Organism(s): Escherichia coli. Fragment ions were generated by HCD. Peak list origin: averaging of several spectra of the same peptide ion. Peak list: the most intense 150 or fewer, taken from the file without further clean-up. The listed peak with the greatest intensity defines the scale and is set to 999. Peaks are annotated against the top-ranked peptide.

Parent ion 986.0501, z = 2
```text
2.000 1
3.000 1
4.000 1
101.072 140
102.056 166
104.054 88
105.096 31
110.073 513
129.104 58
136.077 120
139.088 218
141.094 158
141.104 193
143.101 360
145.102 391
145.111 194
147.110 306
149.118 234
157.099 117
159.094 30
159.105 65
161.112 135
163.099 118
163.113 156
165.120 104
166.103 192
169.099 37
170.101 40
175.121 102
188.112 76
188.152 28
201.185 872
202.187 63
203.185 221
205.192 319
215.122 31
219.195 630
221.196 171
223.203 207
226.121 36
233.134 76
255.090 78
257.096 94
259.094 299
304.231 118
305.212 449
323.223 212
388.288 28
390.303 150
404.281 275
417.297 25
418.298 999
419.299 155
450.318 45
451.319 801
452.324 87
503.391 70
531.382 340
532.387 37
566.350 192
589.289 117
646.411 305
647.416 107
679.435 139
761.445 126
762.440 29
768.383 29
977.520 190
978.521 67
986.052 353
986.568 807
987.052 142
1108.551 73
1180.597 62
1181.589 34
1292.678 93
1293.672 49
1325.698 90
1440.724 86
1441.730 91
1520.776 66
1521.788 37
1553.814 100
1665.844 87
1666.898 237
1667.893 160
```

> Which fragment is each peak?
y1 = 451.319, y2 = 566.350, y3 = 679.435, y9 = 1325.698, y10 = 1440.724, y11 = 1553.814, b1 = 418.298, b2 = 531.382, b3 = 646.411, b4 = 761.445, b6 = 977.520, b7 = 1108.551, b9 = 1292.678, b11 = 1520.776, a1 = 390.303, a2 = 503.391, parent++ = 986.052, immonium M = 104.054, intact tag = 305.212, b1 isotope = 419.299, y1 isotope = 452.324, b2 isotope = 532.387, b3 isotope = 647.416, b4 isotope = 762.440, b6 isotope = 978.521, parent++ isotope = 986.568, b9 isotope = 1293.672, y10 isotope = 1441.730, b11 isotope = 1521.788

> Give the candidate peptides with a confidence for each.
1) (+304.21)-LLN(+0.98)DTDMAIIDK(+304.21) [high]